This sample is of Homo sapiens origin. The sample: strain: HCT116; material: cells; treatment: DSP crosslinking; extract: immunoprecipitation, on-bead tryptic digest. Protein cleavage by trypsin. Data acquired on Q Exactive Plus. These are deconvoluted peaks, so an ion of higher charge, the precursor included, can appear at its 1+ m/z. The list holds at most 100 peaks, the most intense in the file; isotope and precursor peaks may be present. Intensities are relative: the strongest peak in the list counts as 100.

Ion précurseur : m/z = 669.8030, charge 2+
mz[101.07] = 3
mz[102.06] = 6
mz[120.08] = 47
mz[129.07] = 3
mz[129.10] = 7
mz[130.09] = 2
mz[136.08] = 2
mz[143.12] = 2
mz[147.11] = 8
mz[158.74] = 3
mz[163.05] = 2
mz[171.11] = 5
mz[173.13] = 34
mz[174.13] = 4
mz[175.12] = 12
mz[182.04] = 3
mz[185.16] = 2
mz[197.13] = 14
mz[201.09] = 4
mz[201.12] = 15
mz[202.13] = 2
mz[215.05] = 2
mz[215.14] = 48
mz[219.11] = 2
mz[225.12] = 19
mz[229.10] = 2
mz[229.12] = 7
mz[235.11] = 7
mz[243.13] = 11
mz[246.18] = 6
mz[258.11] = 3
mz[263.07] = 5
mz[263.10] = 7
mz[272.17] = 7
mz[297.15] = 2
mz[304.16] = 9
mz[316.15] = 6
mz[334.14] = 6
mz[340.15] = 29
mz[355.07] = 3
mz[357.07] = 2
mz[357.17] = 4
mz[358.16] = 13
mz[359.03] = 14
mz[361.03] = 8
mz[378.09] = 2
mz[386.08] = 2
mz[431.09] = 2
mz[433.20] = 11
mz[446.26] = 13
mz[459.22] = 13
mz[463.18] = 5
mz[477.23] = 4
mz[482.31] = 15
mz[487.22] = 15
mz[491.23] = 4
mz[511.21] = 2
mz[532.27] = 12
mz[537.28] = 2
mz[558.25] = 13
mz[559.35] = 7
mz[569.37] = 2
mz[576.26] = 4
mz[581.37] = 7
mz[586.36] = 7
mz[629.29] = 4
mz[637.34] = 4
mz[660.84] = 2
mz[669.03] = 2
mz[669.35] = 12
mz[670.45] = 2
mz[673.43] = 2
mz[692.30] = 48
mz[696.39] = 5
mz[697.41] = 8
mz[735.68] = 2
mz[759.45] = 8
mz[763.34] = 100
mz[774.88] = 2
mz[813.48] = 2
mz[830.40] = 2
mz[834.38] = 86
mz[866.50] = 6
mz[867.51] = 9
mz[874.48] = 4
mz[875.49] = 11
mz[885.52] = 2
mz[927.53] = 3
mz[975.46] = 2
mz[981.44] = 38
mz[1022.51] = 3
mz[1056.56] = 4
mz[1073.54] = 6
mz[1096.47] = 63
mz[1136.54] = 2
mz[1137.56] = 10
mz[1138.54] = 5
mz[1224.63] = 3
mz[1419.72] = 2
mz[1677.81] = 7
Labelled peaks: 175.12 y1; 304.16 y2; 433.20 y3; 532.27 y4; 692.30 y5; 763.34 y6; 834.38 y7; 981.44 y8; 491.23 y8++; 1096.47 y9; 243.13 b2; 358.16 b3; 576.26 b5; 225.12 b2-H2O; 340.15 b3-H2O; 487.22 b4-H2O; 558.25 b5-H2O; 629.29 b6-H2O; 102.06 a1; 215.14 a2; 201.12 int. LD-CO; 219.11 int. FA; 229.12 int. LD; 235.11 int. DF-CO; 263.10 int. DF; 334.14 int. DFA; 120.08 imm. F; 202.13 int. LD-CO isotope
ID: ELDFAAC(+57.02)VEER
Certainty: 0.99
Modifications: carbamidomethylation on C7; Calculated mass: 1337.5922 Da; Precursor mass error: -0.5 ppm; Intensity explained: 63%; Bond coverage: 9 of 10; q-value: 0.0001; From protein: Syntabulin (SYBU, Q9NX95); Protein positions: 576-586; Organism: Homo sapiens; Order taken from the database: E1-L2